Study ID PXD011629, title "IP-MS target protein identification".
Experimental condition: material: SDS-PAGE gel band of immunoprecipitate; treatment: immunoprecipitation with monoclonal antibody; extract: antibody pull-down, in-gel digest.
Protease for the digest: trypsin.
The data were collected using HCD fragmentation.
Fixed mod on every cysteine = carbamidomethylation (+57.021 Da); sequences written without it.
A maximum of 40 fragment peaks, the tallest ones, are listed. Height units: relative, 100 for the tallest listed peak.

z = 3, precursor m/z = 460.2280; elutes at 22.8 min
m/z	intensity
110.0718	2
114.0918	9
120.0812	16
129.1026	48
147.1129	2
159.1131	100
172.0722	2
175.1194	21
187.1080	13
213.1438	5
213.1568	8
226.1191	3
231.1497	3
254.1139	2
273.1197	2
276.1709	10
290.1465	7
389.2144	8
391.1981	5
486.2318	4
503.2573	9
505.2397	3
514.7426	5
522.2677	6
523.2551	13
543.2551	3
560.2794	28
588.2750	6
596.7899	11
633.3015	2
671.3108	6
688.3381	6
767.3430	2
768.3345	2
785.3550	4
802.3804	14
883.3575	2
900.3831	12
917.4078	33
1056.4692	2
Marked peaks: 175.1194 y1 +R; 290.1465 y2 +D; 389.2144 y3 +V; 503.2573 y4 +N; 560.2794 y5 +G; 688.3381 y6 +Q; 802.3804 y7 +N; 917.4078 y8 +D; 523.2551 y9^2+ +K; 596.7899 y10^2+ +F; 187.1080 b2 +SV; 273.1197 y2-NH3; 486.2318 y4-NH3; 543.2551 y5-NH3; 671.3108 y6-NH3; 785.3550 y7-NH3; 900.3831 y8-NH3; 514.7426 y9-NH3^2+; 588.2750 y10-NH3^2+; 159.1131 a2; 172.0722 int GN; 276.1709 int FK; 391.1981 int FKD; 505.2397 int FKDN; 120.0812 immonium F
Peptide candidates:
  SVFKDNQGNVDR (confidence 99%)
Calculated monoisotopic mass: 1377.6637 Da
Precursor mass error: -1.1 ppm
Explained intensity: 78%
Bond coverage: 10 of 11
Precursor neutral mass: 1377.662 Da